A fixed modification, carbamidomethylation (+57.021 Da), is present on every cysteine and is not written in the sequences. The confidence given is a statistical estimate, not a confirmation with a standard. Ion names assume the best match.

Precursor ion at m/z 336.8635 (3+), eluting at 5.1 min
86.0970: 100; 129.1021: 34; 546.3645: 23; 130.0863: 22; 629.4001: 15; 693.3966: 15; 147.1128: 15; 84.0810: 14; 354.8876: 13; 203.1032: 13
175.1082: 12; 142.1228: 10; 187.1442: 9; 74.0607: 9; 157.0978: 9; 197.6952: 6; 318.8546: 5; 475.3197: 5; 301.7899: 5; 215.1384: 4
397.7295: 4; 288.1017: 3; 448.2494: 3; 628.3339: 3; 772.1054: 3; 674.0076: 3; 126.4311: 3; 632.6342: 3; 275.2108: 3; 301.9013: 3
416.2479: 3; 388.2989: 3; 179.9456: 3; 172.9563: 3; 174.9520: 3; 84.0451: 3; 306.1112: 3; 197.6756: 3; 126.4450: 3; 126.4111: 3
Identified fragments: y1 +K = 147.1128, y1++ = 74.0607, y2 +K = 275.2108, y3 +L = 388.2989, y4 +S = 475.3197, y5 +A = 546.3645, y6 +M(ox) = 693.3966, y7++ +T = 397.7295, y8++ +T = 448.2494, b2 +LT = 215.1384, y1-H2O = 129.1021, y1-NH3 = 130.0863, y6-CH4SO = 629.4001, a2 = 187.1442, int. TT-CO = 175.1082, int. TT = 203.1032, int. M(ox)AS-H2O = 288.1017, int. M(ox)AS = 306.1112, imm K-NH3 = 84.0810, imm L/I = 86.0970
Peptide call: LTTM(ox)ASLKK
Match confidence: 0.99
Mass error: +0.2 ppm
Explained intensity: 78%
Backbone bonds with an ion: 8 of 8
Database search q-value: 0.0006
Cleavage: one end was not made by the enzyme
Order taken from the database: none

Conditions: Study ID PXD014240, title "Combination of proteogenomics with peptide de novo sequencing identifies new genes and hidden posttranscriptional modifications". Taxon: Sordaria macrospora. Experimental condition: strain: R19027 (wild type); genotype: wild type; genome: PRJNA391581; material: mycelium; time: 7 days; medium: BMM liquid medium; method: trypsin digestion, pH 8. Protein digestion was performed with trypsin.